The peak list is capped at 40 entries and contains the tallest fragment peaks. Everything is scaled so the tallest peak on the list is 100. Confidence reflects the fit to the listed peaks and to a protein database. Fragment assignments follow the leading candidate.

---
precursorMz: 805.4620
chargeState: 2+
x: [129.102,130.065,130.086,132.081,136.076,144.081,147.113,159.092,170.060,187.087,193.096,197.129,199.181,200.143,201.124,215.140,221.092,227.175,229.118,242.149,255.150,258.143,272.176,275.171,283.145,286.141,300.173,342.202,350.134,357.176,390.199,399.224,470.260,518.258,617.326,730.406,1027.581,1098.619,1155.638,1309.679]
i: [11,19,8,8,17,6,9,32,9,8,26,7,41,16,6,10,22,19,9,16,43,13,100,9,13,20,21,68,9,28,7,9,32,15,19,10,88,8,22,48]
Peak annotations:
- 129.102: y_1-H2O
- 130.086: y_1-NH3
- 147.113: y_1
- 199.181: a_2
- 227.175: b_2
- 242.149: int LGA
- 258.143: y_2-H2O
- 286.141: int DLG
- 342.202: b_3
- 357.176: int DLGA
- 390.199: y_3
- 399.224: int LDLG
- 518.258: y_4
- 617.326: y_5
- 730.406: y_6
- 1027.581: y_9
- 1098.619: y_10
- 1155.638: y_11
First choice: LLDLGAPSIIVQNEK - 0.99
Modifications: none; Intensity explained: 47%; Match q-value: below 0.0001; Source protein: DNA-directed RNA polymerase subunit beta' (rpoC, P37871); Location: 271-285; Taxon: Bacillus subtilis; Measured neutral mass: 1608.909 Da

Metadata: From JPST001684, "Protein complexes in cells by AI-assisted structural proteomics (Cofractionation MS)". The sample was prepared from Bacillus subtilis subsp. subtilis str. 168. Sample conditions: strain: 168. Peptides were generated by digestion with trypsin. The peptides were measured on Q Exactive.